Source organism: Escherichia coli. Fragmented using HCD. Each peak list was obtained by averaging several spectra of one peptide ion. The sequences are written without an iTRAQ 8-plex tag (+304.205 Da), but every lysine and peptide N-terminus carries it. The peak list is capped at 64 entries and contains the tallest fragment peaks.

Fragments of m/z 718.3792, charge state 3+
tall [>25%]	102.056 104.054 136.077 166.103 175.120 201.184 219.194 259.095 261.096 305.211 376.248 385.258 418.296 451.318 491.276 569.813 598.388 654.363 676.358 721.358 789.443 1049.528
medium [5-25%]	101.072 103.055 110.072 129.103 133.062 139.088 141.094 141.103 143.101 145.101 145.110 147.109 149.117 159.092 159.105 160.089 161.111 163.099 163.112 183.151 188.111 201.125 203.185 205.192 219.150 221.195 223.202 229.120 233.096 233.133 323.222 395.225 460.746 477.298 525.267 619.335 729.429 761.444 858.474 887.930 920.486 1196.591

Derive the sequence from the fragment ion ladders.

Precursor m/z 718.3792, charge 3+, neutral mass 2152.116 Da.

y ladder, read from the C-terminal end, beginning with water plus a proton (19.018):
y1 451.318: +432.300 = K(+304.21)
y2 598.388: +147.070 = F
y3 729.429: +131.041 = M
y4 858.474: +129.045 = E
Gap from the last y ion to MH+: 1294.65 = a stretch of undetermined residues

Start at 1.007 (a proton) and follow the b series from the N-terminus:
b1 376.248: +375.241 = A with the terminal +304.21
b2 491.276: +115.028 = possibly D
b3 619.335: +128.059 = Q
b4 676.358: +57.023 = G
b5 789.443: +113.085 = L/I
b6 920.486: +131.043 = M
b7 1049.528: +129.042 = E
b8 1196.591: +147.063 = F

From b 1196.591, y 858.474 and the neutral mass: 99.07 = V

From these steps alone: A(115.028 Da)QGLMEFVEMFK. I and L are not distinguished.

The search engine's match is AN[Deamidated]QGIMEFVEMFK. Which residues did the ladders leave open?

- N[Deamidated]: calculated 115.027, observed 115.028
The peptide's calculated mass is 2152.116 Da.

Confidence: 99%
What each peak is:
ion	m/z
imm Q	101.07
imm E	102.06
imm M	104.05
whole tag	305.21
b1	376.25
y1	451.32
b2	491.28
y2	598.39
b3	619.34
b4	676.36
y3	729.43
a5	761.44
b5	789.44
y4	858.47
b6	920.49
b7	1049.53
b8	1196.59